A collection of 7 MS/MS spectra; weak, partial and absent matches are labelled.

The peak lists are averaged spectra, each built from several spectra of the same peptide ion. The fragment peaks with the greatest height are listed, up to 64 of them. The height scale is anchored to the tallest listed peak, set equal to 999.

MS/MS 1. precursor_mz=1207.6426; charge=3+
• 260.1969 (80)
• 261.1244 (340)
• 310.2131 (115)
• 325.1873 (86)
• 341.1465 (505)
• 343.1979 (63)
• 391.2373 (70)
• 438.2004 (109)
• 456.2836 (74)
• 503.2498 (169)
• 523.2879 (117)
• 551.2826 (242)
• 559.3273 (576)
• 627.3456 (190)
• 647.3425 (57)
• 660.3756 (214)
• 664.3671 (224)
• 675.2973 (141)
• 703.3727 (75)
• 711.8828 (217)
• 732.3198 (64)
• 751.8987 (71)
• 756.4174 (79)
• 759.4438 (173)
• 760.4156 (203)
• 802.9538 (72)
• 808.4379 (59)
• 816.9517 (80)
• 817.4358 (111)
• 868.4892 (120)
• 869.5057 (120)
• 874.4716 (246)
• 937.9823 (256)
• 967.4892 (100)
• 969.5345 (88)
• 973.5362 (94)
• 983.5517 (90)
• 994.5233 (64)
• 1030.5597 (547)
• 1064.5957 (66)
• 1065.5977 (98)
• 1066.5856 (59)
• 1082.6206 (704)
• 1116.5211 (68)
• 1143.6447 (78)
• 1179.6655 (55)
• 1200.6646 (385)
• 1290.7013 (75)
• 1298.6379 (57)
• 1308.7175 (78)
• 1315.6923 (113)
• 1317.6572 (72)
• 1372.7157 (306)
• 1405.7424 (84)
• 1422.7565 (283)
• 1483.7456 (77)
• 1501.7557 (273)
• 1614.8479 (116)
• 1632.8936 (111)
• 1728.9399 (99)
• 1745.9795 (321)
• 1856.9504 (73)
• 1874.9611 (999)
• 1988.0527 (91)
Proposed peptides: {"ITLQN(deam)GKLNVPEN(deam)PIIPYIEGDGIGVDVTPAMLK": 0.95}
Monoisotopic mass: 3619.9059 Da
Annotation:
* 260.1969 = y2
* 261.1244 = int(PY)
* 310.2131 = b3-H2O
* 325.1873 = int(TLQ-H2O)
* 343.1979 = int(TLQ)
* 391.2373 = y3
* 456.2836 = b4
* 503.2498 = int(PYIE)
* 559.3273 = y5
* 660.3756 = y6
* 675.2973 = int(PYIEGD)
* 703.3727 = b13-H2O²⁺
* 751.8987 = b14-H2O²⁺
* 759.4438 = y7
* 808.4379 = b15-H2O²⁺
* 817.4358 = b15²⁺
* 869.5057 = b8
* 874.4716 = y8
* 937.9823 = y18²⁺
* 973.5362 = y9
* 983.5517 = b9
* 994.5233 = y19²⁺
* 1030.5597 = y10
* 1065.5977 = b10-NH3
* 1066.5856 = b10-NH3 13C
* 1082.6206 = b10
* 1143.6447 = y11
* 1179.6655 = b11
* 1200.6646 = y12
* 1290.7013 = b12-H2O
* 1308.7175 = b12
* 1315.6923 = y13
* 1372.7157 = y14
* 1405.7424 = b13-H2O
* 1483.7456 = y15-H2O
* 1501.7557 = y15
* 1614.8479 = y16
* 1728.9399 = b16-H2O
* 1856.9504 = y18-H2O
* 1874.9611 = y18
* 1988.0527 = y19

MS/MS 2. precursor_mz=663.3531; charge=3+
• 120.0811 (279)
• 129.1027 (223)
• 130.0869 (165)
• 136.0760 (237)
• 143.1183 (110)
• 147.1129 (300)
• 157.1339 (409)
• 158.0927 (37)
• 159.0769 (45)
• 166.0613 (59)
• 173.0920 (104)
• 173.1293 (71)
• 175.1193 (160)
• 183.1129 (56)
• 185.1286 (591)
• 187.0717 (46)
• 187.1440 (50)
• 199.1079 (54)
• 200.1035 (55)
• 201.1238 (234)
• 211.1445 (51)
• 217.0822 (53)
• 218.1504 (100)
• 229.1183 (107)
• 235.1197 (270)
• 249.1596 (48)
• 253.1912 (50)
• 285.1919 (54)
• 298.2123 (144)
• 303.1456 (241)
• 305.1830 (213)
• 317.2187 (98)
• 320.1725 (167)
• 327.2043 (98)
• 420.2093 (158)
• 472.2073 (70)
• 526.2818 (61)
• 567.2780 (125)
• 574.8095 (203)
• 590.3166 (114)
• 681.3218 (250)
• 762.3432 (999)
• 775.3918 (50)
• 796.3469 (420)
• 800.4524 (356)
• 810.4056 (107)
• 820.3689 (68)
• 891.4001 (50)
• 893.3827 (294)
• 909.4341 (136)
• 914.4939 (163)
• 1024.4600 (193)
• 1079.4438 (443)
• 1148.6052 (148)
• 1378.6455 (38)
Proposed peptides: {"IAIAAGIDDPHNPIGTDAVK": 0.99}
Monoisotopic mass: 1987.0375 Da
Annotation:
* 129.1027 = y1-H2O
* 130.0869 = y1-NH3
* 147.1129 = y1
* 157.1339 = a2
* 185.1286 = b2
* 200.1035 = int(AAG)
* 298.2123 = b3
* 317.2187 = y3
* 327.2043 = int(AIAA)
* 526.2818 = y10²⁺
* 574.8095 = y11²⁺
* 590.3166 = y6
* 681.3218 = y13-NH3²⁺
* 800.4524 = y8
* 810.4056 = y16²⁺
* 914.4939 = y9
* 1148.6052 = y11

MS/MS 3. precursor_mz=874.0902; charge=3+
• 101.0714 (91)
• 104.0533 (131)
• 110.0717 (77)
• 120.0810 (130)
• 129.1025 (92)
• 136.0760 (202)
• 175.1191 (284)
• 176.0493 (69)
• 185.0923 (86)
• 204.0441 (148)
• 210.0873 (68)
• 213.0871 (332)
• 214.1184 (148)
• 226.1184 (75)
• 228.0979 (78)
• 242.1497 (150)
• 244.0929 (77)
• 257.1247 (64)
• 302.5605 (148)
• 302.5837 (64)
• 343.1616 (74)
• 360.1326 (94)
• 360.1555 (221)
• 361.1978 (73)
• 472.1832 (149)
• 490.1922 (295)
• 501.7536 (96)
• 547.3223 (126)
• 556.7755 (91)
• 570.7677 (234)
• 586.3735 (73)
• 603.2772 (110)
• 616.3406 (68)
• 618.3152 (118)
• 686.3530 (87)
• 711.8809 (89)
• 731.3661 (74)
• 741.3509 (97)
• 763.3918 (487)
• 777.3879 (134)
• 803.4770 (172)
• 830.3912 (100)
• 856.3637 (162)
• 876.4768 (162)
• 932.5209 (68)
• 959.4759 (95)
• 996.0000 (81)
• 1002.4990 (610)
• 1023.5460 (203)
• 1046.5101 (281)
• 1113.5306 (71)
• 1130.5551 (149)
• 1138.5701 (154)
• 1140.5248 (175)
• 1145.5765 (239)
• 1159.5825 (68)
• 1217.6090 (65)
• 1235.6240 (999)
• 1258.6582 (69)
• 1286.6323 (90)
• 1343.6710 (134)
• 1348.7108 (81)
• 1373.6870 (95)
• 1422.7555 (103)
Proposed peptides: {"IQQQQDIDN(deam)GMLPDFISETASIR": 0.90}
Monoisotopic mass: 2619.2486 Da
Annotation:
* 101.0714 = imm. Q
* 104.0533 = imm. M
* 120.0810 = imm. F
* 175.1191 = y1
* 242.1497 = b2
* 360.1555 = int(PDF)
* 547.3223 = y5
* 618.3152 = y11²⁺
* 731.3661 = y13-H2O²⁺
* 741.3509 = b6
* 763.3918 = y7
* 876.4768 = y8
* 1023.5460 = y9
* 1138.5701 = y10
* 1217.6090 = y11-H2O
* 1235.6240 = y11
* 1348.7108 = y12

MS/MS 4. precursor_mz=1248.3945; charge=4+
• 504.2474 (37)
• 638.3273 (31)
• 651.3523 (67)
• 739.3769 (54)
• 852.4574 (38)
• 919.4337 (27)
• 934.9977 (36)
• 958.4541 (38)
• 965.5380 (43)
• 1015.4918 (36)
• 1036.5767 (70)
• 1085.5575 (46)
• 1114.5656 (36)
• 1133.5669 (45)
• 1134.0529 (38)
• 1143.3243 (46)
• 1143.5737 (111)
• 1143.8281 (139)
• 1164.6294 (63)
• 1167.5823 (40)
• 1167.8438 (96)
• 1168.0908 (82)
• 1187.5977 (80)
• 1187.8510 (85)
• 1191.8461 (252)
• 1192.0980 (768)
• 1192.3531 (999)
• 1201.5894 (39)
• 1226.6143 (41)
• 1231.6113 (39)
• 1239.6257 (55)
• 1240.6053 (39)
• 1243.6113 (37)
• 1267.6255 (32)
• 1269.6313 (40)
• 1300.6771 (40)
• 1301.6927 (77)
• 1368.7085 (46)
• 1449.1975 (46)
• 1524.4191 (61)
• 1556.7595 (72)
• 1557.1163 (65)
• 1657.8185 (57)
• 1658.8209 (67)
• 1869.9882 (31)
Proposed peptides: {"ILPPPPDVNIMPFEQASGHTIHTIASGPGFPEDLIHQALLTAAYSAR": 0.60}
Annotation:
* 638.3273 = y6
* 651.3523 = y12²⁺
* 739.3769 = y7
* 852.4574 = y8
* 934.9977 = y17²⁺
* 965.5380 = y9
* 1036.5767 = y10
* 1085.5575 = y20²⁺
* 1164.6294 = y11
* 1167.5823 = y44⁴⁺
* 1167.8438 = y44⁴⁺ 13C
* 1168.0908 = y44⁴⁺ 13C2
* 1187.5977 = b22-H2O²⁺
* 1191.8461 = y45⁴⁺
* 1192.0980 = y45⁴⁺ 13C
* 1192.3531 = y45⁴⁺ 13C2
* 1301.6927 = y12
* 1368.7085 = y26²⁺

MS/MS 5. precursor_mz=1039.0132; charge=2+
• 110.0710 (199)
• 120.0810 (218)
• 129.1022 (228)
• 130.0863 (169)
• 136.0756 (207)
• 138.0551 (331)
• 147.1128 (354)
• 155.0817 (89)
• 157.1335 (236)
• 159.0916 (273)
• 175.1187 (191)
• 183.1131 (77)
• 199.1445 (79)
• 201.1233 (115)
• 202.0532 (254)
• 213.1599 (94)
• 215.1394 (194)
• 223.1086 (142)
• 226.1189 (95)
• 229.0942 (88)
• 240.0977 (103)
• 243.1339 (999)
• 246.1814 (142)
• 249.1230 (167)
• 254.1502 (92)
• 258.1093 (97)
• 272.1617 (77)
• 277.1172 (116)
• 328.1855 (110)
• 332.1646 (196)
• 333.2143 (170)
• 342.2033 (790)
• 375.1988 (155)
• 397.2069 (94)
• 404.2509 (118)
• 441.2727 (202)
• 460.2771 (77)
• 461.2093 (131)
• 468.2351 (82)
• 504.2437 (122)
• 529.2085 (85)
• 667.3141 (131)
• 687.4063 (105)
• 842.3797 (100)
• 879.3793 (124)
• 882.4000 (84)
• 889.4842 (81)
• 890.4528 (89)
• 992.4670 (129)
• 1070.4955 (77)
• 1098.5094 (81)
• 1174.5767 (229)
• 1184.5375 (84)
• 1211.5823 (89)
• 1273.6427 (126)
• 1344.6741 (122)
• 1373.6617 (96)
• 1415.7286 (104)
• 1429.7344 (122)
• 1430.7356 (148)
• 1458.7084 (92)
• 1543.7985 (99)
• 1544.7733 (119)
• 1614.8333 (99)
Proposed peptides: {"IEVVIAN(deam)N(deam)DAM(ox)AMGAVEALK": 0.85}
Monoisotopic mass: 2076.0119 Da
Annotation:
* 129.1022 = y1-H2O
* 130.0863 = y1-NH3
* 147.1128 = y1
* 215.1394 = a2
* 243.1339 = b2
* 328.1855 = int(EVV)
* 342.2033 = b3
* 441.2727 = b4
* 460.2771 = y4
* 687.4063 = y7
* 889.4842 = y9

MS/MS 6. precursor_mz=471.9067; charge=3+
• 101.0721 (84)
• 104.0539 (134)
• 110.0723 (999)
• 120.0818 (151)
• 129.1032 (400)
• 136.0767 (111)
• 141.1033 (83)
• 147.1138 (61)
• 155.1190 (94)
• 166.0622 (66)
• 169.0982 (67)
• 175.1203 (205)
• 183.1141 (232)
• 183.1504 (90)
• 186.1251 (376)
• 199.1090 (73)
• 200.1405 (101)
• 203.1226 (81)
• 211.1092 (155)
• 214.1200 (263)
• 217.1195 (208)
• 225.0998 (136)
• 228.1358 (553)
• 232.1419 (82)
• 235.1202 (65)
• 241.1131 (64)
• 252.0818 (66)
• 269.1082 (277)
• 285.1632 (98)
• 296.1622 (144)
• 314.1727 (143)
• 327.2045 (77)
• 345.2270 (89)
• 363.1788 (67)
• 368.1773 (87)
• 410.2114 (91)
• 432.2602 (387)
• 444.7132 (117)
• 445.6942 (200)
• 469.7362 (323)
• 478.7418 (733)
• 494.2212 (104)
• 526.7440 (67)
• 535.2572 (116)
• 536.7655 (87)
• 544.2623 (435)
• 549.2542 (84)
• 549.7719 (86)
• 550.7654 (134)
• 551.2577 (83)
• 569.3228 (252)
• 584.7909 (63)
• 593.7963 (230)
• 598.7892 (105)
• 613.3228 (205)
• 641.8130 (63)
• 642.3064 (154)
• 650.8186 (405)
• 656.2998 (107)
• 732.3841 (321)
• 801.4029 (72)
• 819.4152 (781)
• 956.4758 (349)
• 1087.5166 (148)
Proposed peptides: {"INVMHSYHSLGR": 0.99}
Monoisotopic mass: 1412.6983 Da
Annotation:
* 104.0539 = imm. M
* 110.0723 = imm. H
* 136.0767 = imm. Y
* 175.1203 = y1
* 186.1251 = int(NV-CO)
* 200.1405 = a2
* 211.1092 = b2-NH3
* 214.1200 = int(NV)
* 225.0998 = int(HS)
* 228.1358 = b2
* 232.1419 = y2
* 241.1131 = int(MH-CO)
* 269.1082 = int(MH)
* 285.1632 = y5²⁺
* 327.2045 = b3
* 345.2270 = y3
* 363.1788 = y9³⁺
* 368.1773 = int(VMH)
* 410.2114 = y7²⁺
* 432.2602 = y4
* 469.7362 = y8-H2O²⁺
* 478.7418 = y8²⁺
* 544.2623 = y9²⁺
* 569.3228 = y5
* 584.7909 = y10-H2O²⁺
* 593.7963 = y10²⁺
* 641.8130 = y11-H2O²⁺
* 642.3064 = y11-NH3²⁺
* 650.8186 = y11²⁺
* 732.3841 = y6
* 801.4029 = y7-H2O
* 819.4152 = y7
* 956.4758 = y8
* 1087.5166 = y9

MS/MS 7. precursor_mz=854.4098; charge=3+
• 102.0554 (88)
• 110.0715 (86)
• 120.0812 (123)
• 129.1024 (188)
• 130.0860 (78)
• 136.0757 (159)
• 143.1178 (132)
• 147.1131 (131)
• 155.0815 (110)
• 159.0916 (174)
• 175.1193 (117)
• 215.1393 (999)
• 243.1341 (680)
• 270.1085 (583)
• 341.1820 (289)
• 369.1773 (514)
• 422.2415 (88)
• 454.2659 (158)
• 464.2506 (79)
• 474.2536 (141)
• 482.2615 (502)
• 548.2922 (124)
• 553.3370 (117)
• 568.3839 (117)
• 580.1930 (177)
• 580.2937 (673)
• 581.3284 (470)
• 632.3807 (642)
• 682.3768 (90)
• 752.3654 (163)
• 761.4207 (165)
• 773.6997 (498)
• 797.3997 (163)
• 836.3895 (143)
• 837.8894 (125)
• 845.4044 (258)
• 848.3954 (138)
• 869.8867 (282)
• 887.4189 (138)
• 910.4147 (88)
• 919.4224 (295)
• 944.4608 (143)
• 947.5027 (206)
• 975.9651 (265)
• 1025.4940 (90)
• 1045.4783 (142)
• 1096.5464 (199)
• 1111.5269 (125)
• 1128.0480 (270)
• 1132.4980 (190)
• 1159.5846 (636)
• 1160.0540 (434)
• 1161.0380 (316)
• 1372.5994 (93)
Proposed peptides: {"IEPGDVLVTDM(ox)TDPDWEPIM(ox)KK": 0.99}
Monoisotopic mass: 2560.2077 Da
Annotation:
* 102.0554 = imm. E
* 129.1024 = y1-H2O
* 130.0860 = y1-NH3
* 147.1131 = y1
* 155.0815 = int(PG)
* 159.0916 = imm. W
* 215.1393 = a2
* 243.1341 = b2
* 270.1085 = int(PGD)
* 369.1773 = int(PGDV)
* 422.2415 = y3
* 474.2536 = y7²⁺
* 482.2615 = int(PGDVL)
* 548.2922 = y9-CH4SO²⁺
* 568.3839 = y5-CH4SO
* 580.2937 = y9²⁺
* 581.3284 = int(PGDVLV)
* 632.3807 = y5
* 761.4207 = y6
* 773.6997 = y20³⁺
* 837.8894 = y14-CH4SO²⁺
* 869.8867 = y14²⁺
* 887.4189 = y15-CH4SO²⁺
* 910.4147 = y15-H2O²⁺
* 919.4224 = y15²⁺
* 947.5027 = y7
* 975.9651 = y16²⁺
* 1025.4940 = y17²⁺
* 1111.5269 = y19²⁺
* 1128.0480 = y20-CH4SO²⁺
* 1159.5846 = y9
* 1160.0540 = y20²⁺

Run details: The sample material stems from Escherichia coli. Fragmentation method: HCD.